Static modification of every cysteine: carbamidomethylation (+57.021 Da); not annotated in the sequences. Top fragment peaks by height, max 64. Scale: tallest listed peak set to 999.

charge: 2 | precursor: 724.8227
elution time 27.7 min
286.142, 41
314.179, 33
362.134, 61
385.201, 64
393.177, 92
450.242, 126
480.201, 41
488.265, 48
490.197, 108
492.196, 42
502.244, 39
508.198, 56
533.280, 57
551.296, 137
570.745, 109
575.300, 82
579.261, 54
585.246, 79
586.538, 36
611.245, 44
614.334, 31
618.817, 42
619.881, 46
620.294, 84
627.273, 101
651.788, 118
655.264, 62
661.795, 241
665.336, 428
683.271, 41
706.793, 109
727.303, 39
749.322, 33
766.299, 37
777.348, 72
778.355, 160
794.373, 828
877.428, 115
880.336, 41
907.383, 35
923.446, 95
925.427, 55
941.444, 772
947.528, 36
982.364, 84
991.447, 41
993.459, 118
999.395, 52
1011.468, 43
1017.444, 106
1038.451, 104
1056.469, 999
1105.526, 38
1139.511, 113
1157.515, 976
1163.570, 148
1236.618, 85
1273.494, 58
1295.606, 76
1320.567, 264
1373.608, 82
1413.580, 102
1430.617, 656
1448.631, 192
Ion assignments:
450.242: y3+ +FQR
551.296: y4+ +T
665.336: y5+ +N
794.373: y6+ +E
941.444: y7+ +F
1056.469: y8+ +D
1157.515: y9+ +T
579.261: y9++
1320.567: y10+ +Y
393.177: b4+
508.198: b5+ +D
655.264: b6+ +F
999.395: b9+ +ENT
533.280: y4-H2O+
777.348: y6-NH3+
923.446: y7-H2O+
1038.451: y8-H2O+
1139.511: y9-H2O+
570.745: y9-NH3++
651.788: y10-H2O++
1373.608: y11-H2O+
490.197: b5-H2O+
766.299: b7-H2O+
880.336: b8-H2O+
982.364: b9-NH3+
627.273: a6+
1448.631: prec+
Putative peptide: GAYTDFENTFQR
Certainty: very high
PTMs: none
Chemical formula: C64H89N17O22
Calculated monoisotopic mass: 1447.6368 Da
Mass error: -4.1 ppm
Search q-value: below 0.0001
From protein: Fatty acid synthase subunit beta (PDIGIT_LOCUS13349, A0A9W4UNV6)
Location: 1433-1444
Species: Periconia digitata
Measured neutral mass: 1447.631 Da

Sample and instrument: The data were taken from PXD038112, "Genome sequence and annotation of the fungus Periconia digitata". Source species: Periconia digitata. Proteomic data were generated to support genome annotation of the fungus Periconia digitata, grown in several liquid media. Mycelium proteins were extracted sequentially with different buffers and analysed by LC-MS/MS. Sample conditions: strain: Y3 (CNCM I-4278); material: mycelium. Protease: trypsin. Acquisition instrument: timsTOF Pro.